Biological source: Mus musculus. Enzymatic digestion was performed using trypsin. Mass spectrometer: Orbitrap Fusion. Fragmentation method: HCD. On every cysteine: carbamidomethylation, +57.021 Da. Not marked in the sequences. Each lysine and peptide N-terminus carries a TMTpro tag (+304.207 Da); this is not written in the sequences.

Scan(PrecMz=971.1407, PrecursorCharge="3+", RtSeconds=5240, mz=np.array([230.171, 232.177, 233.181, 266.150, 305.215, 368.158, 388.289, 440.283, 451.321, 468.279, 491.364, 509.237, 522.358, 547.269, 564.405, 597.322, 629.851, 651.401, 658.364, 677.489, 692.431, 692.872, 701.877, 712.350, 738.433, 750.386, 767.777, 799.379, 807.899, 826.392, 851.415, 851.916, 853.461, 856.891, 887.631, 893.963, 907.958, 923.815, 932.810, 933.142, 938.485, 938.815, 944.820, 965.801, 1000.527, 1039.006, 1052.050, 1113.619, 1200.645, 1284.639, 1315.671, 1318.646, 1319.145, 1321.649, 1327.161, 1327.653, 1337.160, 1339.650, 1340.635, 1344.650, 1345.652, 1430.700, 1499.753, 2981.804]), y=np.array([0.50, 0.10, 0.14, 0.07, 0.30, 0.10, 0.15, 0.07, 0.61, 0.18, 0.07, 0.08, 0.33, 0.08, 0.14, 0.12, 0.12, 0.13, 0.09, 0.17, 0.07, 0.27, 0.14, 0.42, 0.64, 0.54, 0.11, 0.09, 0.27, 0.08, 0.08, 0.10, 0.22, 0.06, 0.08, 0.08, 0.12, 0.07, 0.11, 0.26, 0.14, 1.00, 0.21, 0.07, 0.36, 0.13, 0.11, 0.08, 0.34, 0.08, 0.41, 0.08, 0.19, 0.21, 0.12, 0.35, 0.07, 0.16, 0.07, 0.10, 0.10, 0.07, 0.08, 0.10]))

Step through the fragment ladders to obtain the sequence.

With m/z 971.1407 and charge 3+, the precursor has a neutral mass of 2910.400 Da.

y ladder from the C-terminus, baseline water + proton = 19.018:
y1 451.321: +432.303 = K(+304.21)
y2 522.358: +71.037 = A
y3 651.401: +129.043 = E
y4 738.433: +87.032 = S
y5 853.461: +115.028 = D
y6 1000.527: +147.066 = F
y7 1113.619: +113.092 = L/I
y8 1200.645: +87.026 = S
y9 1315.671: +115.026 = D
Between the last y ion and the whole peptide (MH+): 1595.74 = a gap of unknown composition

b series, N-terminal end first, starting from the mass of a proton (1.007):
b1 468.279: +467.272 = Y with the terminal +304.21
b2 597.322: +129.043 = E
b3 712.350: +115.028 = D
b4 826.392: +114.042 = N

Joining the ladders at b 826.392 and y 1315.671: 770.35 = a gap of unknown composition

So far the sequence reads YEDN[770.35 Da]DSLFDSEAK, with masses in place of the unread parts. L is written for L/I.

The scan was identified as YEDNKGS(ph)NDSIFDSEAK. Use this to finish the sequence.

The gap of 770.35 is K(tmtpro)GS(ph)N, calculated 770.365.
Peptide mass: 2910.411 Da (calculated).

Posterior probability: 95%
Annotation: 305.215 = whole tag | 440.283 = a1 | 451.321 = y1 | 468.279 = b1 | 522.358 = y2 | 597.322 = b2 | 629.851 = b5^2+ | 651.401 = y3 | 658.364 = b6^2+ | 692.872 = b7-98^2+ | 712.350 = b3 | 738.433 = y4 | 826.392 = b4 | 853.461 = y5 | 938.485 = p-98^3+ | 1000.527 = y6 | 1113.619 = y7 | 1200.645 = y8 | 1315.671 = y9